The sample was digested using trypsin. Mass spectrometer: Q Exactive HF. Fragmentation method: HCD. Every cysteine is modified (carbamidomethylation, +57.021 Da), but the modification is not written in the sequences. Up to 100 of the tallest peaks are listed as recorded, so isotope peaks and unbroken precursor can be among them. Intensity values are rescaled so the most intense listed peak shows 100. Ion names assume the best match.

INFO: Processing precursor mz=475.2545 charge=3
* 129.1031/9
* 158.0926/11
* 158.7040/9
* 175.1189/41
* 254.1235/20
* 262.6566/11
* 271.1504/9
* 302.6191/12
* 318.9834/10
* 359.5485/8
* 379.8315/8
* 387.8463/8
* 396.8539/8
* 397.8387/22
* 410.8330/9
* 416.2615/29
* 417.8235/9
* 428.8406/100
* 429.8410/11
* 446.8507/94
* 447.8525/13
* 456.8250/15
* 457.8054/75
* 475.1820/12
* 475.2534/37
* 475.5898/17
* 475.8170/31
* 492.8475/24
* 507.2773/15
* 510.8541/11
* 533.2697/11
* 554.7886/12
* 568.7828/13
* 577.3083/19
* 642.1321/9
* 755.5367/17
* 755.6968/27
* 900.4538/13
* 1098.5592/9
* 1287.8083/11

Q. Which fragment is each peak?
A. 158.09 [y1-NH3]; 175.12 [y1]; 254.12 [b2-NH3]; 262.66 [b4++]; 271.15 [b2]; 416.26 [y4]; 475.25 [parent+++]; 475.59 [parent+++ isotope]; 507.28 [b4-NH3]; 568.78 [b11++]; 577.31 [y11++]; 900.45 [y9]

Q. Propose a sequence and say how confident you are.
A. NRPRPSGNEGAIR
P(correct): 99%

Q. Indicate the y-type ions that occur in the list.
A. y1, y4, y9 and y11.

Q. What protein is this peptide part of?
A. Suppressor protein STM1 (STM1, P39015), residues 50 to 62.

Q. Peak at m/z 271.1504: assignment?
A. Peak m/z 271.1504 -> b2: the first 2 residues (NR), charge 1+.

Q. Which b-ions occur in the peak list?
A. b2, b4 and b11.